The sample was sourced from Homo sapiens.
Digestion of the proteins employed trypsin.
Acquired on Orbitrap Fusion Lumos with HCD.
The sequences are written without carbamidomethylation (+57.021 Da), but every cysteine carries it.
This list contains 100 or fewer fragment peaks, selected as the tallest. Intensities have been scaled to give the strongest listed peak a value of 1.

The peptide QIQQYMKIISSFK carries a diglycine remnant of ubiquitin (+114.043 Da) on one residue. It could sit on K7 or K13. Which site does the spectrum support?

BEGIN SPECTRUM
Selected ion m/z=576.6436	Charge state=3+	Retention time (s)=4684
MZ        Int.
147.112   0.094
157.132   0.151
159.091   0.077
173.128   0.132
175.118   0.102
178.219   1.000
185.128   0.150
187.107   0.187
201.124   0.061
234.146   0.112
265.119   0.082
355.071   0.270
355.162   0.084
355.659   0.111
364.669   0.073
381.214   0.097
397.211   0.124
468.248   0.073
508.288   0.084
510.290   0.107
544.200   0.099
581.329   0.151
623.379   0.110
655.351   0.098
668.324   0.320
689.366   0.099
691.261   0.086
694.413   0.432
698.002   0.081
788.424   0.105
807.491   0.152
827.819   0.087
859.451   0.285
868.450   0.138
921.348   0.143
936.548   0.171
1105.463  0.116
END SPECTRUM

The modification is on K7: QIQQYMK(gg)IISSFK. Take y3 at 381.214, y5 at 581.329 and y6 at 694.413: this evidence fits K7 and not K13.

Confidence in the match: 0.99
Annotation:
- y6, 694.413
- y7, 936.548
- y5, 581.329
- y3, 381.214
- y1, 147.112
- y4, 468.248
Apparently also in the isolation window: AHM(ox)GMFTELAILYSK (3+, m/z 576.62): y2 234.146, y3 397.211, y4 510.290, b5 544.200, y5 623.379